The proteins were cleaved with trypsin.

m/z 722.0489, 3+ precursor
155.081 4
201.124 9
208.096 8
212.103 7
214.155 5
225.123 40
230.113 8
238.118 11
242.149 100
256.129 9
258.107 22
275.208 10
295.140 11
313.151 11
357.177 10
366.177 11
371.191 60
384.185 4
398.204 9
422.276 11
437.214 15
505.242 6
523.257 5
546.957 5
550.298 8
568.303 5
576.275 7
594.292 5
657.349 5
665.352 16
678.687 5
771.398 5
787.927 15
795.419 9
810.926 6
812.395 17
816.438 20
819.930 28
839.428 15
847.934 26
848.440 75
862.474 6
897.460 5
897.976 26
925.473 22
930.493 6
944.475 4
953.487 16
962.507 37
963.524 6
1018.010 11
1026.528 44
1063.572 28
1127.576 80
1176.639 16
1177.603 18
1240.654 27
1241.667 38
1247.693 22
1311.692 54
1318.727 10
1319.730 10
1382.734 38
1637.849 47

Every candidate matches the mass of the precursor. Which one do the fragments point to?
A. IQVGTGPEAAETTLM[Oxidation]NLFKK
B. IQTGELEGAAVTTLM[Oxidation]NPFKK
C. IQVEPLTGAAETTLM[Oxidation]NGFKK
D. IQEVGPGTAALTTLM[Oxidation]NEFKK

The peptide is IQEVGPGTAALTTLM[Oxidation]NEFKK (D). b and y ion matches: 6 for A, 4 for B, 5 for C and 15 for D.

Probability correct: 0.99
Ions assigned:
y2: 275.208
y3: 422.276
y5: 665.352
y6: 812.395
y7: 925.473
y8: 1026.528
y9: 1127.576
y10: 1240.654
y11: 1311.692
y12: 1382.734
y15: 1637.849
y16^2+: 847.934
y17^2+: 897.460
b2: 242.149
b3: 371.191
y9-CH4SO: 1063.572
y11-CH4SO: 1247.693
y12-CH4SO: 1318.727
y15-NH3^2+: 810.926
y16-NH3^2+: 839.428
y18-NH3^2+: 953.487
b2-NH3: 225.123
a2: 214.155
internal GP: 155.081
internal GPG: 212.103
internal GTA: 230.113
internal PGT-H2O: 238.118
internal PGT: 256.129
internal QE: 258.107
internal GPGT: 313.151
internal QEV: 357.177
internal PGTAA: 398.204
y10 13C: 1241.667
y12-CH4SO 13C: 1319.730